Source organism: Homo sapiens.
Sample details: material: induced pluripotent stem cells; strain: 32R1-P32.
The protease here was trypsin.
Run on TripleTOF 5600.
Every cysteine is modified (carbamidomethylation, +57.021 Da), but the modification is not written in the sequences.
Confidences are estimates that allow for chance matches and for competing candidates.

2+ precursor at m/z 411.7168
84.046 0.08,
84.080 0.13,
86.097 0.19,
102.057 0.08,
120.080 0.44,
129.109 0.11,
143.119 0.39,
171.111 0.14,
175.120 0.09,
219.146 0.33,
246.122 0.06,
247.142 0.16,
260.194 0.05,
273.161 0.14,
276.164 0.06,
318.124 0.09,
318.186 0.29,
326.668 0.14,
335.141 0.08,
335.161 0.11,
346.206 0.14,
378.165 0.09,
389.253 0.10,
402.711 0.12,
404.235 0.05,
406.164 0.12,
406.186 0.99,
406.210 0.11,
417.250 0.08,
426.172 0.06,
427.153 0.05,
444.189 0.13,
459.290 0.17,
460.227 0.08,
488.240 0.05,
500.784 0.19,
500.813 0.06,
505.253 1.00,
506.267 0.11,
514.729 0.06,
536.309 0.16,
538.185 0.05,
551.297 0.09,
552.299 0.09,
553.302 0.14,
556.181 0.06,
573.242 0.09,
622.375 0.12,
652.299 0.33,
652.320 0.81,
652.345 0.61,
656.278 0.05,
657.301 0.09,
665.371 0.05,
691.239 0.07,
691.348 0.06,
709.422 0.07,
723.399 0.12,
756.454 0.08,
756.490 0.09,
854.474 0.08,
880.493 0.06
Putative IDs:
1) GLFVACR - 85%
Modified residues: only the fixed ones | Formula: C36H59N11O9S | Bond coverage: 4 of 6 | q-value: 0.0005 | Taxon: Homo sapiens | Observed mass: 821.419 Da
Peak identities:
86.097	Imm-L/I
120.080	Imm-F
143.119	a2
171.111	b2
175.120	y1
247.142	int. FV
318.124	y2-NH3
318.186	b3
326.668	y5 2+
389.253	a4
402.711	precursor-H2O 2+
406.186	y3
417.250	b4
505.253	y4
652.320	y5